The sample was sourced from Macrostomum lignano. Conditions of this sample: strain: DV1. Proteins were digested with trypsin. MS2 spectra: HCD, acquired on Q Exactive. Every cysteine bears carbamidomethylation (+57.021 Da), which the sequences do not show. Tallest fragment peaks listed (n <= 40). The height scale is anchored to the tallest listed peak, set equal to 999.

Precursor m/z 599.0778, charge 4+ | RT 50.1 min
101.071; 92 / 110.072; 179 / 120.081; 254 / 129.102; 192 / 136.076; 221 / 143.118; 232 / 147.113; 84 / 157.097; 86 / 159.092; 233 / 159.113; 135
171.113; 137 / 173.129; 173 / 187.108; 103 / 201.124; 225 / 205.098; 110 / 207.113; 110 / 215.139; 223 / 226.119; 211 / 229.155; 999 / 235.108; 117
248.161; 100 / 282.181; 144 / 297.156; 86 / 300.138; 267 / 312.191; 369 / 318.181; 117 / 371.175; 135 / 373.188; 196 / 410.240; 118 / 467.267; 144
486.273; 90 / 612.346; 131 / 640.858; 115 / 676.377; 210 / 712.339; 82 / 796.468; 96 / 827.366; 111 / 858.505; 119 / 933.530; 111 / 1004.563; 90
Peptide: ISVAGISSNNVAYLAHAIHQVTK
Confidence: fairly confident
Calculated monoisotopic mass: 2392.2863 Da
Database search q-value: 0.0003
Precursor neutral mass: 2392.282 Da
Residues the ladder does not order: I1-S2, V3-V11, Y13-L14, A17-I18, H19-V21
Fragment ions: imm(Q) = 101.071, imm(H) = 110.072, y1-H2O = 129.102, imm(Y) = 136.076, y1 = 147.113, a2 = 173.129, b2 = 201.124, y2 = 248.161, b3-H2O = 282.181, b5-H2O = 410.240, y8 2+ = 467.267, y5 = 612.346, y11 2+ = 640.858, y12 2+ = 676.377, y7 = 796.468, y8 = 933.530, y9 = 1004.563